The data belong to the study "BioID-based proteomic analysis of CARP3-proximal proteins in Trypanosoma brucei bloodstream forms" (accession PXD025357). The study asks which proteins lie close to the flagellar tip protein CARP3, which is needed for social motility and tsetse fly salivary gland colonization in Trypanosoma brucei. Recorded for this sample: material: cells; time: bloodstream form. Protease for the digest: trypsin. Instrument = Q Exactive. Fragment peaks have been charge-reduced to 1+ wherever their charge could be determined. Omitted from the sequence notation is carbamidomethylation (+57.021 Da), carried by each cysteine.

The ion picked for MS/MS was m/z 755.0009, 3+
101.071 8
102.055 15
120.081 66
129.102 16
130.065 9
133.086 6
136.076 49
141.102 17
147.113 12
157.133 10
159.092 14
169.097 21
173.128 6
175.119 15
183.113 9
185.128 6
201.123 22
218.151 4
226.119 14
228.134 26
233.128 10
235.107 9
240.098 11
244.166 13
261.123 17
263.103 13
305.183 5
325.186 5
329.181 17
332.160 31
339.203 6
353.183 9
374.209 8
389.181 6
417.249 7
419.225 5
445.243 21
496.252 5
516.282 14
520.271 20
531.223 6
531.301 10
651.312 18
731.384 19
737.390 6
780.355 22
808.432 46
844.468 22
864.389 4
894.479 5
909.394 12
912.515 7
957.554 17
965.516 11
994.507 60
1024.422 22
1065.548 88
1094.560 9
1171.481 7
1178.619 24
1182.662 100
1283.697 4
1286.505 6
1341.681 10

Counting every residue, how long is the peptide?
19 amino acid residues.

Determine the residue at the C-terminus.
Lysine (K)

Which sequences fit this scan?
EQLCYVALDFDEEMTNSAK
Confidence: 0.99

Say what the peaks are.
{"120.081": "imm F", "136.076": "imm Y", "201.123": "y2-NH3", "1024.422": "y9", "780.355": "y7", "520.271": "y5", "651.312": "y6", "129.102": "y1-H2O", "102.055": "a1", "909.394": "y8", "147.113": "y1", "240.098": "b2-H2O", "353.183": "b3-H2O", "101.071": "imm Q", "1171.481": "y10", "531.223": "b4", "419.225": "y4", "305.183": "y3", "864.389": "b7", "218.151": "y2"}